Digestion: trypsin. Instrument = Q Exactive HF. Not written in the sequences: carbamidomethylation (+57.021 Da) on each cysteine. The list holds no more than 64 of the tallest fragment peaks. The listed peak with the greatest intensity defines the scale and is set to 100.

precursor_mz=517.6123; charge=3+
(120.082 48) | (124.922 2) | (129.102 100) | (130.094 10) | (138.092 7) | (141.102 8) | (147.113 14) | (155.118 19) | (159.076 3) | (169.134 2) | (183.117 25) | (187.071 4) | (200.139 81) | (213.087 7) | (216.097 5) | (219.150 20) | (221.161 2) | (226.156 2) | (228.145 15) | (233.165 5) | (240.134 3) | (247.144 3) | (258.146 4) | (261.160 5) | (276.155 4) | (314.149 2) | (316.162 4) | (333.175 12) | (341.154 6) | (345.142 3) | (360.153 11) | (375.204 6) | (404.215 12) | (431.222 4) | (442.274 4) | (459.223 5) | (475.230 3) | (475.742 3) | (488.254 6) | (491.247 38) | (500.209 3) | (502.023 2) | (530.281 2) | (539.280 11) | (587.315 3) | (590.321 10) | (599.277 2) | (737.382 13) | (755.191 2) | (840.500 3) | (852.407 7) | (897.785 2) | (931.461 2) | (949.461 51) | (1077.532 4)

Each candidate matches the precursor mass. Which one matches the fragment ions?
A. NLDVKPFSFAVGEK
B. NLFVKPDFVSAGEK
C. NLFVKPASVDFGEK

B
Counting the matched b and y ions gives 5 for A, 12 for B and 8 for C.

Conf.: firm
Peaks accounted for: {"y1+": 147.113, "y2+": 276.155, "y3+": 333.175, "y4+": 404.215, "y5+": 491.247, "y6+": 590.321, "y7+": 737.382, "y8+": 852.407, "y9+": 949.461, "y9++": 475.230, "y10++": 539.280, "b3+": 375.204, "y1-H2O+": 129.102, "y2-H2O+": 258.146, "y9-H2O+": 931.461, "y10-H2O++": 530.281, "a2+": 200.139, "internal SA": 159.076, "internal GE": 187.071, "internal PD": 213.087, "internal SAG": 216.097, "internal FV-CO": 219.150, "internal KP": 226.156, "internal LF-CO": 233.165, "internal FV": 247.144, "internal LF": 261.160, "internal SAGE": 345.142, "internal PDF": 360.153, "internal PDFV": 459.223, "immonium F": 120.082}